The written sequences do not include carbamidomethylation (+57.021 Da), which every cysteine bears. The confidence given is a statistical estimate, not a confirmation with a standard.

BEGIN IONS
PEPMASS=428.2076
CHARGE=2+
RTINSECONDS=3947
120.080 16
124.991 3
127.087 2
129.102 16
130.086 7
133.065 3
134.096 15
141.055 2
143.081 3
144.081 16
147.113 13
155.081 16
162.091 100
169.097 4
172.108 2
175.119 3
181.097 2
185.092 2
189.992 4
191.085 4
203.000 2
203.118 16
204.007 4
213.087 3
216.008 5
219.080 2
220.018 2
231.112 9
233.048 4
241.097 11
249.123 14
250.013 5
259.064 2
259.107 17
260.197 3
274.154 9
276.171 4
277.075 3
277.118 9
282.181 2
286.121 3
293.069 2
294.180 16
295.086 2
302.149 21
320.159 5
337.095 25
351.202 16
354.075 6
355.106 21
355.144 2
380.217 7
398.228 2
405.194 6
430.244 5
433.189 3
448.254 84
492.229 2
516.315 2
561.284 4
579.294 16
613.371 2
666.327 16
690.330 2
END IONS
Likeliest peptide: (ac)-FSMPGFK (99%)
PTMs: acetylation on the N-terminus
Chemical formula: C41H58N8O10S
Calculated monoisotopic mass: 854.3997 Da
Matched intensity: 63%
From protein: Neuroblast differentiation-associated protein AHNAK (AHNAK, Q09666)
Taxon: Homo sapiens
Marked peaks: {"120.080": "imm(F)", "127.087": "int(PG-28)", "129.102": "y1-18", "130.086": "y1-17", "147.113": "y1", "155.081": "int(PG)", "162.091": "a1", "191.085": "int(SM-28)", "219.080": "int(SM)", "249.123": "a2", "259.107": "b2-18", "276.171": "y2-18", "277.118": "b2", "286.121": "int(MPG)", "294.180": "y2", "302.149": "int(PGF)", "351.202": "y3", "430.244": "y4-18", "433.189": "int(MPGF)", "448.254": "y4", "579.294": "y5", "666.327": "y6"}

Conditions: The sample is from Homo sapiens. Recorded for this sample: clinical group: histologically normal; time: adult; material: CD8+ T cells; extract: SDS-PAGE gel protein fractionation; method: gel fractionation, LTQ Orbitrap Elite; fraction: 03. The proteins had been digested by trypsin. The technique used to fragment the peptides was HCD.